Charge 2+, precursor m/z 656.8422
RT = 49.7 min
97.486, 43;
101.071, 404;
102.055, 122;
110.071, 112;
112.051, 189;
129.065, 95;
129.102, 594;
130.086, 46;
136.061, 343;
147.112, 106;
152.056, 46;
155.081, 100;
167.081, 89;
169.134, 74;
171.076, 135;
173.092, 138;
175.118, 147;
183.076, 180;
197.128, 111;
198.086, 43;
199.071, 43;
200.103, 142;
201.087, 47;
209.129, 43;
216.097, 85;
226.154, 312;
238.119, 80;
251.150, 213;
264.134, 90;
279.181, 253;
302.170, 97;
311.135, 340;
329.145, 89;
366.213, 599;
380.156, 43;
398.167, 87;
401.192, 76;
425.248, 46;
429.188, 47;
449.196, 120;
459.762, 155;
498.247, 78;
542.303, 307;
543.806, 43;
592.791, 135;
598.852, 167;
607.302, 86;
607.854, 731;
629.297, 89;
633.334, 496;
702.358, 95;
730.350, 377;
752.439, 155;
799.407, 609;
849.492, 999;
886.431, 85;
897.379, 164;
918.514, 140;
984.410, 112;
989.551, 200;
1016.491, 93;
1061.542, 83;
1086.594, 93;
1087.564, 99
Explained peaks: 175.118 y1, 542.303 y5, 752.439 y7, 849.492 y8, 425.248 y8++, 1016.491 y9, 592.791 y11++, 226.154 b2, 918.514 y9-H3PO4, 459.762 y9-H3PO4++, 989.551 y10-H3PO4, 1086.594 y11-H3PO4, 543.806 y11-H3PO4++, 209.129 b2-NH3, 279.181 b3-H2O, 366.213 b4-H3PO4, 607.854 precursor-H3PO4++, 101.071 immonium Q
Top candidate: KPAS(ph)PPLPAAQR 99%
Modified residues: phosphorylation on S4 | Formula: C55H94N17O18P | Mass error: -0.1 ppm | Explained intensity: 42% | Observed mass: 1311.670 Da

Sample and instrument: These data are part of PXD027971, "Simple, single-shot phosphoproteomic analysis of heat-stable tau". The study covers Macaca mulatta and Rattus norvegicus. Peptides were generated by digestion with trypsin. MS used: Q Exactive.